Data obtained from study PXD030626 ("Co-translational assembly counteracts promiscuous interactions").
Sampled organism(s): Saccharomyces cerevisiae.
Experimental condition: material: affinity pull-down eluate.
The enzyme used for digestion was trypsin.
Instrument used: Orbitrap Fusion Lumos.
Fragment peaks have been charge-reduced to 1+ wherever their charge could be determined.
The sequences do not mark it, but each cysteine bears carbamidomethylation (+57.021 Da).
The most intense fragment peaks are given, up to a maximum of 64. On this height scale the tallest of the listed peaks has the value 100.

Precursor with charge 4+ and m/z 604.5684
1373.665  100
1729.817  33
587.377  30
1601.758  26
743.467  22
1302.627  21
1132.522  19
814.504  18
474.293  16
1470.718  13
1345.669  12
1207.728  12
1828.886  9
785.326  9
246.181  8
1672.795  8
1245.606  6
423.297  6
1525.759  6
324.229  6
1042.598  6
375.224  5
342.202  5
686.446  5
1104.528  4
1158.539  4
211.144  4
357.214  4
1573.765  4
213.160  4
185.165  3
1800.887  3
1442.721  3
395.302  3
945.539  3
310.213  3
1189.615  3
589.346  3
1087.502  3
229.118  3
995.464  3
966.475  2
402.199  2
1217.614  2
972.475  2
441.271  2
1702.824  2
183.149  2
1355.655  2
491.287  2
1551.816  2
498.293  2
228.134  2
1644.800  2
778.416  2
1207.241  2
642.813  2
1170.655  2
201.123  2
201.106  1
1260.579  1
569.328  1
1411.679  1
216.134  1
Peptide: SKADMHDPLHIGAPMAGVIVEVK (99%)
Mods: none
Molecular formula: C106H175N29O31S2
Error: -0.2 ppm
Intensity explained: 87%
Backbone bonds with an ion: 16 of 22
Protein: Pyruvate carboxylase 1 (PYC1, P11154)
Protein's organism: Saccharomyces cerevisiae
Peak annotations: b13 1373.67, b17 1729.82, y5 587.38, b15 1601.76, y7 743.47, b12 1302.63, b10 1132.52, y8 814.50, y4 474.29, b14 1470.72, a13 1345.67, b18 1828.89, b7 785.33, y2 246.18, b16 1672.80, b11 1245.61, y10 1042.60, y3 375.22, int. IVE 342.20, y6 686.45, a10 1104.53, int. PL 211.14, y3-H2O 357.21, a15 1573.77, int. VI 213.16, int. VI-CO 185.17, a18 1800.89, a14 1442.72, y9 945.54, int. PLHIGA 589.35, int. VE 229.12, b9 995.46, b4 402.20, a11 1217.61, int. VIVE 441.27, int. PL-CO 183.15, b13-H2O 1355.66, int. AGV 228.13, a16 1644.80, b12-H2O++ 642.81, y12 1170.66, int. VE-CO 201.12, b2 216.13